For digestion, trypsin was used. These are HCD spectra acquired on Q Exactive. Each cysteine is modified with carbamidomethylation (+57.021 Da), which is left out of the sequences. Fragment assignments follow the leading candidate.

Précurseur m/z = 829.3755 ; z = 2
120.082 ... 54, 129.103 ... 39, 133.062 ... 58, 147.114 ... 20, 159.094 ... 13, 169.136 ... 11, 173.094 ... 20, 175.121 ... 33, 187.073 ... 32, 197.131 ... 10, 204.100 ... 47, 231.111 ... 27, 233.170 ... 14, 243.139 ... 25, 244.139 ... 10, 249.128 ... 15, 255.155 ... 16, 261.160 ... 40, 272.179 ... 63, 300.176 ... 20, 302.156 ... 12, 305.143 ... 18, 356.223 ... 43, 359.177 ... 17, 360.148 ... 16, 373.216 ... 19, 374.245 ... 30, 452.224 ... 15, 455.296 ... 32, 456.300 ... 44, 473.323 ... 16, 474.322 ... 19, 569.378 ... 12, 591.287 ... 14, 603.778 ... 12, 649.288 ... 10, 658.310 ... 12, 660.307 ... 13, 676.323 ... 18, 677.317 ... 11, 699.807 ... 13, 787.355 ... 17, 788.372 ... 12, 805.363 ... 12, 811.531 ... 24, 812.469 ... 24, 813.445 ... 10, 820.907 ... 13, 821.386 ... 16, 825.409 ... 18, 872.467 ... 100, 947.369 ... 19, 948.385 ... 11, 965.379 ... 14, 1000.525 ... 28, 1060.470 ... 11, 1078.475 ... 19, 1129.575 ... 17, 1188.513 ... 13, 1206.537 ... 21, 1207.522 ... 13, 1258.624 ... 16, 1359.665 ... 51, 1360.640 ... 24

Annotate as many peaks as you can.
* 120.082 = immonium F
* 133.062 = y1
* 187.073 = b2
* 204.100 = y2
* 305.143 = y3
* 452.224 = y4
* 676.323 = y6-NH3
* 805.363 = b7
* 947.369 = b8-H2O
* 965.379 = b8
* 1060.470 = b9-H2O
* 1078.475 = b9
* 1188.513 = b10-H2O
* 1206.537 = b10

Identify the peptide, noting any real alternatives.
EGMTKEECLQFTAN (confident)

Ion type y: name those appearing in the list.
y1, y2, y3 and y4.

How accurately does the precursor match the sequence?
We calculate m/z 829.3635, so the error is +14.5 ppm.